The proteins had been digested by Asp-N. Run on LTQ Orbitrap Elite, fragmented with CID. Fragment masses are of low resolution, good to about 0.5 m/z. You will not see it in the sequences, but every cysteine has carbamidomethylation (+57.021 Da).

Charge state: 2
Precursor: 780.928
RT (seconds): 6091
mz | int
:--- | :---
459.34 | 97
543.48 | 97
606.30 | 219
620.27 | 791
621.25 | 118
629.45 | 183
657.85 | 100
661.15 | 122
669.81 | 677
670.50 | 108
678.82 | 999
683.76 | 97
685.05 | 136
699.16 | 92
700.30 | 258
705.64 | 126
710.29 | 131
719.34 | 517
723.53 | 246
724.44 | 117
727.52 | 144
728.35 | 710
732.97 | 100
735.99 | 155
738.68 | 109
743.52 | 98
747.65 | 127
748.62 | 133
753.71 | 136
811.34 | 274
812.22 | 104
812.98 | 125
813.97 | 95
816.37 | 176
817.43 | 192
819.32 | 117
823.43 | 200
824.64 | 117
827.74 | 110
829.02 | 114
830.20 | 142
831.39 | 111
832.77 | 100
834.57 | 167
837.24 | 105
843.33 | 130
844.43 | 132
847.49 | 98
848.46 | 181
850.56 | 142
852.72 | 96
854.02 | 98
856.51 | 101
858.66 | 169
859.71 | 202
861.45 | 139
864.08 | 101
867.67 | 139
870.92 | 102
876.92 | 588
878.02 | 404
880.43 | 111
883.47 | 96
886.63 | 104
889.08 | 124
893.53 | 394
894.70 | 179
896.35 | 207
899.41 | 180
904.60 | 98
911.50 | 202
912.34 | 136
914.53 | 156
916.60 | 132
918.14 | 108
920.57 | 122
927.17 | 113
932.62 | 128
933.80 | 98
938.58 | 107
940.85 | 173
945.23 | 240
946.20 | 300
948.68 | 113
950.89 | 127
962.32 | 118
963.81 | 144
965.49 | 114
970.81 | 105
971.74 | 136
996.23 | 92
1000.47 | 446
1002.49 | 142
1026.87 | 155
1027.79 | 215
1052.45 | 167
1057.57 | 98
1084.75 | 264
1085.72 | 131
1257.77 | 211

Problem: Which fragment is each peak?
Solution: 861.45 [y9] | 459.34 [b4] | 700.30 [b6 +QL] | 899.41 [b8 +KA] | 1000.47 [b9 +T] | 1057.57 [b10 +G] | 1257.77 [b12 +TV] | 678.82 [b13^2 +V] | 728.35 [b14^2 +V] | 811.34 [b7-NH3] | 812.22 [b7-NH3 iso1]

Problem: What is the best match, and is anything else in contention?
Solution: (+42.01)-SSLEQLKATGTVVVS 99%

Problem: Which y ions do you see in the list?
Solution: y9.

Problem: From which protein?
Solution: Transaldolase (tal1, O42700), residues 2 to 16.

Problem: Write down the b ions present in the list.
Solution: b4, b6, b8, b9, b10, b12, b13 and b14.

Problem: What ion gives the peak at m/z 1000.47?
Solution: m/z 1000.47 is b9: the first 9 residues (SSLEQLKAT), charge 1+.